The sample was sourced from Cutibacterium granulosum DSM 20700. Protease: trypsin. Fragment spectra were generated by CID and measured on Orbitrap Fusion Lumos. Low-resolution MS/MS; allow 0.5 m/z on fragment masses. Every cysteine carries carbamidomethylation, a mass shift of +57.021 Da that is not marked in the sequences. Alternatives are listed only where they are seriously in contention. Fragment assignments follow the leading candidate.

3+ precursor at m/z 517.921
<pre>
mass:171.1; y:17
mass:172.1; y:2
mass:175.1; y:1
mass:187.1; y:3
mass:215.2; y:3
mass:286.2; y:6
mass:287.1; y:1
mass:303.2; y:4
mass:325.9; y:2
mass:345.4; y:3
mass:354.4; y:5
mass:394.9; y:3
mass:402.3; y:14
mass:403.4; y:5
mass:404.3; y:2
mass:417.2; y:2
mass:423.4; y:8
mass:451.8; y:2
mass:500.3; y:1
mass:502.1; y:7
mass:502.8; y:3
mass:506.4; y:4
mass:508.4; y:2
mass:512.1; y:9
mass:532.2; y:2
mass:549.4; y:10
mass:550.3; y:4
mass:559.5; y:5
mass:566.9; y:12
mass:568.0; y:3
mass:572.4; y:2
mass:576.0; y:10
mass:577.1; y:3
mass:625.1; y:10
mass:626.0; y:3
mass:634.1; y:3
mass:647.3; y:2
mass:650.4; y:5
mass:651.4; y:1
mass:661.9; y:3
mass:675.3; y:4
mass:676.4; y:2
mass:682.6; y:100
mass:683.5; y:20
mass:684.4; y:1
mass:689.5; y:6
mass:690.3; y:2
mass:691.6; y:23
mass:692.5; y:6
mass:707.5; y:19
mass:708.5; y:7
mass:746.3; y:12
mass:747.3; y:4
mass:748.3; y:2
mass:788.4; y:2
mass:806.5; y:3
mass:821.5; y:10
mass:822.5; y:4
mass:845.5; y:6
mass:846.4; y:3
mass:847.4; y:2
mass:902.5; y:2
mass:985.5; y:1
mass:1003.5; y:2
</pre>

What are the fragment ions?
175.1: y1 +R | 303.2: y2 +Q | 402.3: y3 +V | 549.4: y4 +F | 650.4: y5 +T | 707.5: y6 +G | 806.5: y7 +V | 634.1: y11++ | 691.6: y12++ +D | 171.1: b2 +GI | 417.2: b4 +DM | 532.2: b5 +D | 647.3: b6 +D | 746.3: b7 +V | 845.5: b8 +V | 423.4: b8++ | 902.5: b9 +G | 451.8: b9++ | 1003.5: b10 +T | 576.0: b11++ +F | 788.4: y7-H2O | 682.6: y12-H2O++ | 566.9: b11-H2O++ | 512.1: prec-H2O+++ | 403.4: y3 13C | 550.3: y4 13C | 651.4: y5 13C | 708.5: y6 13C | 747.3: b7 13C | 846.4: b8 13C

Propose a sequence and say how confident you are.
GIDMDDVVGTFVQR [high]

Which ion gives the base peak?
m/z 682.6, ion y12-H2O++, the last 12 residues (DMDDVVGTFVQR), charge 2+ after loss of water.

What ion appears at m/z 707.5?
Assignment for m/z 707.5: y6, i.e. the last 6 residues (GTFVQR), charge 1+.

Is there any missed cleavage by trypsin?
The peptide contains none.